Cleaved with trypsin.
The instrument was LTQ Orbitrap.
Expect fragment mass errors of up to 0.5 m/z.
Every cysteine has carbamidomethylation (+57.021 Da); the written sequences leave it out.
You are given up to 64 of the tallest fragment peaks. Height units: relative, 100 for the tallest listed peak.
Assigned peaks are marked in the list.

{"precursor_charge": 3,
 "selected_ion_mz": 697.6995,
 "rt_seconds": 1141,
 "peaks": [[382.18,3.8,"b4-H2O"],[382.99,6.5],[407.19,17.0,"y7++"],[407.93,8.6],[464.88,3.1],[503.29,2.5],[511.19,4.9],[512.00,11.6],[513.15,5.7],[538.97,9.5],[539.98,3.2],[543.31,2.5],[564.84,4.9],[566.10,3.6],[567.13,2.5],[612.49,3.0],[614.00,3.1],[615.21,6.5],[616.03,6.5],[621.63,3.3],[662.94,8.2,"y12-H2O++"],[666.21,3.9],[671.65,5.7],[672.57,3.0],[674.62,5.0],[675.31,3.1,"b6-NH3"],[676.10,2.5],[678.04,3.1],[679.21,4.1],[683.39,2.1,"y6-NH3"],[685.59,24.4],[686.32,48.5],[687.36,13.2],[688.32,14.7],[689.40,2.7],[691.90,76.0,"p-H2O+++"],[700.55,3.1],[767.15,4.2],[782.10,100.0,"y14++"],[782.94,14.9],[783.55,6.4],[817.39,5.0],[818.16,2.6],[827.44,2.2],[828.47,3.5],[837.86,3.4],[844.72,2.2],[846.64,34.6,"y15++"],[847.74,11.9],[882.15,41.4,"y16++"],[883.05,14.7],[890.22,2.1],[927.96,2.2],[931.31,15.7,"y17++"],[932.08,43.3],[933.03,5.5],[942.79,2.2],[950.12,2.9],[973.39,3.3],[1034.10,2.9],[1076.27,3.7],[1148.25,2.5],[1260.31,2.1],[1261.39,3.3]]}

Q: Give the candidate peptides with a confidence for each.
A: QTVAEYGLTAEDLGLAQRR
Posterior probability: 99%
Next best: none close